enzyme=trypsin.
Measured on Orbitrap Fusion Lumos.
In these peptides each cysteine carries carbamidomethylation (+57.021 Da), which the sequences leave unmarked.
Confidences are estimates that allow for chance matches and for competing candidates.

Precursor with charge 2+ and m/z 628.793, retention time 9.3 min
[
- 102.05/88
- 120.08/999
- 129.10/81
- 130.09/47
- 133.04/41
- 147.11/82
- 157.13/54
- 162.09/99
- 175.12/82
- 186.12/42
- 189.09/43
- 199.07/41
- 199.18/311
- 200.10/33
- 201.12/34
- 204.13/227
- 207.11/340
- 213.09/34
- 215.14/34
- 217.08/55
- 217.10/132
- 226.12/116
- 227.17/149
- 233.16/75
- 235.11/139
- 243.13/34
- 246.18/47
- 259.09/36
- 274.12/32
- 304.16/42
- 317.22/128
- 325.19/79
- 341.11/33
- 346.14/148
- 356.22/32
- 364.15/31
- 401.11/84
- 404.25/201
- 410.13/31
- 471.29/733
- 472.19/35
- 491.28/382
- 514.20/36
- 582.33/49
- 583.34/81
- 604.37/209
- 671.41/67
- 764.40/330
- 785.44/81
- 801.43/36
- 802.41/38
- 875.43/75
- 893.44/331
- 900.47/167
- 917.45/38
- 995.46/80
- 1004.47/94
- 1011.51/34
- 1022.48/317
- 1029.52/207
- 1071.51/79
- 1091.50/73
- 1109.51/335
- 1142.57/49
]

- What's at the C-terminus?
  Residue: lysine (K).

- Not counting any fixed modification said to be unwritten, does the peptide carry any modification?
  None to report.

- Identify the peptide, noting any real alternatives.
  #1 FSEECLSSLGK (99%)

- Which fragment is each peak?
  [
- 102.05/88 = imm(E)
- 120.08/999 = imm(F)
- 129.10/81 = y1-H2O+
- 130.09/47 = y1-NH3+
- 133.04/41 = imm(C(cam))
- 147.11/82 = y1+
- 157.13/54 = ?
- 162.09/99 = ?
- 175.12/82 = ?
- 186.12/42 = y2-H2O+
- 189.09/43 = ?
- 199.07/41 = ?
- 199.18/311 = ?
- 200.10/33 = ?
- 201.12/34 = int LS
- 204.13/227 = y2+
- 207.11/340 = a2+
- 213.09/34 = ?
- 215.14/34 = ?
- 217.08/55 = ?
- 217.10/132 = ?
- 226.12/116 = ?
- 227.17/149 = ?
- 233.16/75 = ?
- 235.11/139 = b2+
- 243.13/34 = ?
- 246.18/47 = ?
- 259.09/36 = int EE
- 274.12/32 = int CL
- 304.16/42 = ?
- 317.22/128 = y3+
- 325.19/79 = ?
- 341.11/33 = ?
- 346.14/148 = b3-H2O+
- 356.22/32 = ?
- 364.15/31 = b3+
- 401.11/84 = ?
- 404.25/201 = y4+
- 410.13/31 = ?
- 471.29/733 = ?
- 472.19/35 = ?
- 491.28/382 = y5+
- 514.20/36 = ?
- 582.33/49 = ?
- 583.34/81 = ?
- 604.37/209 = y6+
- 671.41/67 = ?
- 764.40/330 = y7+
- 785.44/81 = ?
- 801.43/36 = ?
- 802.41/38 = ?
- 875.43/75 = y8-H2O+
- 893.44/331 = y8+
- 900.47/167 = ?
- 917.45/38 = ?
- 995.46/80 = ?
- 1004.47/94 = y9-H2O+
- 1011.51/34 = ?
- 1022.48/317 = y9+
- 1029.52/207 = ?
- 1071.51/79 = ?
- 1091.50/73 = y10-H2O+
- 1109.51/335 = y10+
- 1142.57/49 = ?
]
Likely interfering peptide: ILEDNSIPQVK (2+), giving b2+ at 227.17, y2+ at 246.18, b3+ at 356.22, y4+ at 471.29, y8+ at 900.47, y9+ at 1029.52